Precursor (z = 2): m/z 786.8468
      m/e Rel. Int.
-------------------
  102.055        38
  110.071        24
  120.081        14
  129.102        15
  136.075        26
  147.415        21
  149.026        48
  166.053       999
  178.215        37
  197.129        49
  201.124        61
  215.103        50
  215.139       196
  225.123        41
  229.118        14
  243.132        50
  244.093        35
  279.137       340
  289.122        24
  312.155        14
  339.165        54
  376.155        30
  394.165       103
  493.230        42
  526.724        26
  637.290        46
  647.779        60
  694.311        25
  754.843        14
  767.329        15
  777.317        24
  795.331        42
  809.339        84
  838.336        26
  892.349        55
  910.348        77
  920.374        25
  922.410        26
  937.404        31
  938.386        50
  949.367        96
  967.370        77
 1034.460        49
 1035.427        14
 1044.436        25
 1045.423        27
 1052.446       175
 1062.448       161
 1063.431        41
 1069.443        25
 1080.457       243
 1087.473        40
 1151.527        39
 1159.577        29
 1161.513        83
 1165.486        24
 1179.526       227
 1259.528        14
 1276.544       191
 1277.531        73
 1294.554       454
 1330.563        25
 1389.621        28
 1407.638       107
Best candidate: ELNEGDHDGLVDIM[+15.9949], confident, 99%
Elemental formula: C64H101N17O27S; Error: +1.1 ppm; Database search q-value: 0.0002; Precursor neutral mass: 1571.679 Da
Peak labels: 102.055 a1, 110.071 imm. H, 166.053 y1, 201.124 internal DI-CO, 215.103 internal VD, 215.139 a2, 225.123 b2-H2O, 229.118 internal DI, 243.132 b2, 244.093 internal NE, 279.137 y2, 339.165 b3-H2O, 376.155 y3-H2O, 394.165 y3, 493.230 y4, 647.779 b12++, 754.843 parent-CH4SO++, 767.329 a7, 777.317 b7-H2O, 795.331 b7, 892.349 b8-H2O, 910.348 b8, 949.367 b9-H2O, 967.370 b9, 1062.448 b10-H2O, 1063.431 b10-NH3, 1080.457 b10, 1087.473 y10, 1151.527 a11, 1161.513 b11-H2O, 1179.526 b11, 1276.544 b12-H2O, 1277.531 b12-NH3, 1294.554 b12, 1330.563 y12, 1389.621 b13-H2O, 1407.638 b13

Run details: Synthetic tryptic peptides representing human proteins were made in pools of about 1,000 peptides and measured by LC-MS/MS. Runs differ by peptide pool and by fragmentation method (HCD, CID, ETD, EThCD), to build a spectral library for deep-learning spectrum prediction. Conditions of this sample: run type: standard; material: synthetic tryptic peptide pool. MS instrument: Orbitrap Fusion ETD | fragmentation: HCD. Source: synthetic peptides.